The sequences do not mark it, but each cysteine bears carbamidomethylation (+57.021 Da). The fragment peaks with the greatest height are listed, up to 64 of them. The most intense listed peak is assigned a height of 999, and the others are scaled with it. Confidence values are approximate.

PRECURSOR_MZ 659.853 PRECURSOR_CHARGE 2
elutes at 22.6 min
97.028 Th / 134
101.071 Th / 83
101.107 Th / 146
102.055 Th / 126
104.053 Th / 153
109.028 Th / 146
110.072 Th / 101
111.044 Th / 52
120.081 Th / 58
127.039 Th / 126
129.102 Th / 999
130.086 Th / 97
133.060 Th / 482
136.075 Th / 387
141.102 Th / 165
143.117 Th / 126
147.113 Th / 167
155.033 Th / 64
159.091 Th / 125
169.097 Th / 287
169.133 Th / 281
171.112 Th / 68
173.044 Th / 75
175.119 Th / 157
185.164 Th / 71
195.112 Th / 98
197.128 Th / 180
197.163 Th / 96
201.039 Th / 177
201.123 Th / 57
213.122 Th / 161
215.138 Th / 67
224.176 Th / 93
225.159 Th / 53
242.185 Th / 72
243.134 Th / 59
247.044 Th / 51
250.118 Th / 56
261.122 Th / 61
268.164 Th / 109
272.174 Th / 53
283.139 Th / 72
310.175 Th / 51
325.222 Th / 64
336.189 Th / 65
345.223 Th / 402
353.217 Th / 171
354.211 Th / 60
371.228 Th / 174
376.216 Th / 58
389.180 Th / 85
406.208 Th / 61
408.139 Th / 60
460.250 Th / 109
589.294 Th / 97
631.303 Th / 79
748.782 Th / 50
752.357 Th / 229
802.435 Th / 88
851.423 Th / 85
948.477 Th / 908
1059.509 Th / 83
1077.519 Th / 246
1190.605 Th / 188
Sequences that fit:
1. KLEPVYEDLGR (confident)
Elemental formula: C59H95N15O19; Explained intensity: 39%; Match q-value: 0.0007; Organism: Plasmodium falciparum; Neutral mass: 1317.691 Da
Assignments:
175.12,y1
345.22,y3
460.25,y4
589.29,y5
752.36,y6
851.42,y7
948.48,y8
1077.52,y9
1190.61,y10
242.19,b2
371.23,b3
1059.51,y9-H2O
224.18,b2-H2O
225.16,b2-NH3
353.22,b3-H2O
101.11,a1
408.14,int(YED)
102.06,imm(E)
136.08,imm(Y)

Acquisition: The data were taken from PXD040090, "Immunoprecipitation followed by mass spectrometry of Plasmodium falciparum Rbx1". The sample was prepared from Plasmodium falciparum 3D7. Sample details: treatment: Myc-Trap immunoprecipitation; extract: anti-Myc immunoprecipitate eluate. Proteolysis: trypsin. The fragmentation method was HCD, and the measurements were made on Q Exactive HF.